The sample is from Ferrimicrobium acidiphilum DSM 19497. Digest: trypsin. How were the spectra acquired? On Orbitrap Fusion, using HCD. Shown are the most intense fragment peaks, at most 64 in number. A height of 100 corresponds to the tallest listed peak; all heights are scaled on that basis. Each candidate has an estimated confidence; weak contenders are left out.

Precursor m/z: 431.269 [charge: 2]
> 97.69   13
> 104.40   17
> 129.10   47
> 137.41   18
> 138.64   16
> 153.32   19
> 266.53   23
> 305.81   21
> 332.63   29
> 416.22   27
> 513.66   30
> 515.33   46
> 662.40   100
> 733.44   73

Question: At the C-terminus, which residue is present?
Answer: That is arginine (R).

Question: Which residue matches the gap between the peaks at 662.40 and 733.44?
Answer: The interval measures 71.04 and matches alanine (A), residue mass 71.04.

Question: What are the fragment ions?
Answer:
- 515.33: y4
- 662.40: y5
- 733.44: y6

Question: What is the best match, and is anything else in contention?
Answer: KAFIINR
Reliability: 0.99